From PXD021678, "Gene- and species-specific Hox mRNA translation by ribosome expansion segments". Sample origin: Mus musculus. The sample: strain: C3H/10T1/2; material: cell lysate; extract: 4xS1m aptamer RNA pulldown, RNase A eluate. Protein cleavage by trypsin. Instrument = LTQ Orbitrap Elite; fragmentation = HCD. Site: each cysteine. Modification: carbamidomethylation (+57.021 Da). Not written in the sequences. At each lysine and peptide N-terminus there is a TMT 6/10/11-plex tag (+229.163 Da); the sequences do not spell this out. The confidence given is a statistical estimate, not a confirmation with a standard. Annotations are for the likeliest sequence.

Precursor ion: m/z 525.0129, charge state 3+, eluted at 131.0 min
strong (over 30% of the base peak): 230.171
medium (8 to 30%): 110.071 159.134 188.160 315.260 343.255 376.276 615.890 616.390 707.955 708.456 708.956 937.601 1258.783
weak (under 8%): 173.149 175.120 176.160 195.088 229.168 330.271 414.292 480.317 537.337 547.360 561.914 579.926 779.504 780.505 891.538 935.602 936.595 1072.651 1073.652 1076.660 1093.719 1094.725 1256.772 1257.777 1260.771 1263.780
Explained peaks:
Imm-H: 110.071
tag ion: 230.171
a1: 315.260
b1: 343.255
y1: 376.276
b2: 480.317
b3: 537.337
y6++: 547.360
y7++: 615.890
y7++ iso1: 616.390
y6: 1093.719
y6 iso1: 1094.725
Peptide call: IHGVGFKK
Match probability: 0.98
Monoisotopic mass: 1572.0120 Da | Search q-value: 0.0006 | Protein: Large ribosomal subunit protein eL31 (Rpl31, P62900) | Position in protein: 33-40 | Order not fixed by the main ion series: V4-K7